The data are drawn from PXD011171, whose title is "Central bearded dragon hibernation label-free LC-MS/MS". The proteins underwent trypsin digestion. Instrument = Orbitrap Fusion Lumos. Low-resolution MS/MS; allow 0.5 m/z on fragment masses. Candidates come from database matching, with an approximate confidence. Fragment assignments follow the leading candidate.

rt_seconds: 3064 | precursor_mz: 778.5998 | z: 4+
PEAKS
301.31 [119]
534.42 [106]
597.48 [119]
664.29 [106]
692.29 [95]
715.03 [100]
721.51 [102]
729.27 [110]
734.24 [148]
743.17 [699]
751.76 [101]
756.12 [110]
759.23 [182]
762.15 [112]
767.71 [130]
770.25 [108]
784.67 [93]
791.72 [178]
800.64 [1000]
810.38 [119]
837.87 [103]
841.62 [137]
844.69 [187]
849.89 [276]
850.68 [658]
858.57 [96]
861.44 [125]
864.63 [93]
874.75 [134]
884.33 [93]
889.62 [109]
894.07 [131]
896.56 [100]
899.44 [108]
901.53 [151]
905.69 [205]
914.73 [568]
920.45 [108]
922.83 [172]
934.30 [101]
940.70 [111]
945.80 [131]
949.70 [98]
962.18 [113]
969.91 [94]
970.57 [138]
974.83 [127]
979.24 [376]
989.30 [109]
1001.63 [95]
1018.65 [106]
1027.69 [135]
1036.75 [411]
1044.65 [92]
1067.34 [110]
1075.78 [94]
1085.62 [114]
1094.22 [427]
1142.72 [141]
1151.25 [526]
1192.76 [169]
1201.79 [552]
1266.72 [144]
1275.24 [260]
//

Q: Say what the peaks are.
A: 597.48 [y4], 743.17 [y12²⁺], 800.64 [y13²⁺ +D], 849.89 [y14²⁺ +V], 914.73 [y15²⁺ +E], 979.24 [y16²⁺ +E], 1036.75 [y17²⁺ +D], 1094.22 [y18²⁺ +D], 1151.25 [y19²⁺ +N], 1201.79 [y20²⁺ +T], 1275.24 [y21²⁺ +F], 692.29 [b7-H2O]

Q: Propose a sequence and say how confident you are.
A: GTGISFFTNDDEEVDGTEEVKEDRHER - 0.99

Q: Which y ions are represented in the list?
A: y4, y12, y13, y14, y15, y16, y17, y18, y19, y20 and y21.

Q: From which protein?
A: Protein phosphatase 1 regulatory subunit (PPP1R12B, A0A6J0SPH2), residues 856 to 882.